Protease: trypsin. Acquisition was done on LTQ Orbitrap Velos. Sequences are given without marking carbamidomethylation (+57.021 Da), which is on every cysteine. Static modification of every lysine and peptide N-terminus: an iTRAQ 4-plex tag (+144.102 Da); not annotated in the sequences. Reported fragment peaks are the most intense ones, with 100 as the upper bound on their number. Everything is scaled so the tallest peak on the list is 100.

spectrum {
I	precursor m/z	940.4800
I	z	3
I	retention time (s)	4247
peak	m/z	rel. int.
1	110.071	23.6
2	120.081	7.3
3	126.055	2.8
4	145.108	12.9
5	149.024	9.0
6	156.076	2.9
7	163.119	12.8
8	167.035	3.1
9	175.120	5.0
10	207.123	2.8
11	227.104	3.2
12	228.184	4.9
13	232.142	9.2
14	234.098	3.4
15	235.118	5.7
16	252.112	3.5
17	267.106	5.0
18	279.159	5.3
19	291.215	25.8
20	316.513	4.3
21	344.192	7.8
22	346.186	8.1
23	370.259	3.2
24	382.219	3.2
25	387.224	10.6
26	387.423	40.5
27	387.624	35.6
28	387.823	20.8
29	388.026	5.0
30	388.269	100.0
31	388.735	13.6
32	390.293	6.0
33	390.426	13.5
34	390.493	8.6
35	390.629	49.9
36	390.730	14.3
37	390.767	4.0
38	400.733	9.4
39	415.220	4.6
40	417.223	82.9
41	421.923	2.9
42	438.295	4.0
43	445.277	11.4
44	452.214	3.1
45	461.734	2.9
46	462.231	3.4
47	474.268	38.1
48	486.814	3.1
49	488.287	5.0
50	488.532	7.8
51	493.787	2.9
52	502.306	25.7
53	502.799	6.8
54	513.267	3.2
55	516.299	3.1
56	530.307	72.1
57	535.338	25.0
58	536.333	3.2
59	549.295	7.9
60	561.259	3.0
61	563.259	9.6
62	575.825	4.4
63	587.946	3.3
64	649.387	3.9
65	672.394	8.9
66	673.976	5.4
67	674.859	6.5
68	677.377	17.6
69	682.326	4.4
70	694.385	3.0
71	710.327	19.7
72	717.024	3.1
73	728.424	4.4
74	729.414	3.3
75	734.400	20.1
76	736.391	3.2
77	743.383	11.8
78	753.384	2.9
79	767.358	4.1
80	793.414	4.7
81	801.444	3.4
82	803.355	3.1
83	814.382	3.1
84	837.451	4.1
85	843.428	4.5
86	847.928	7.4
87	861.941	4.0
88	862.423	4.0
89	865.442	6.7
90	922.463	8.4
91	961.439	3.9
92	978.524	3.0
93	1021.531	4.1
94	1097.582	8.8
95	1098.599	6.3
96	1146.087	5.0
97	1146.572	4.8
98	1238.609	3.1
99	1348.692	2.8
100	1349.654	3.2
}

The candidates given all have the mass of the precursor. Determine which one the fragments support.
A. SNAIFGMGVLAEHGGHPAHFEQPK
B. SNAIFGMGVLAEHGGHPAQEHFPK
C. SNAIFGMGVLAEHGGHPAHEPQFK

B. Matched b and y ions per candidate: 20 for A, 23 for B and 19 for C.

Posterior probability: 0.99
Annotated peaks:
291.215 y1
388.269 y2
535.338 y3
672.394 y4
801.444 y5
1097.582 y8
549.295 y8^2
1348.692 y11
674.859 y11^2
743.383 y12^2
843.428 y14^2
232.142 b1
346.186 b2
417.223 b3
530.307 b4
677.377 b5
734.400 b6
865.442 b7
922.463 b8
1021.531 b9
736.391 b13^2
793.414 b15^2
861.941 b16^2
370.259 y2-H2O
207.123 int. HP-CO
235.118 int. HP
252.112 int. HGG
563.259 int. PAQEH
710.327 int. PAQEHF
110.071 immonium H
120.081 immonium F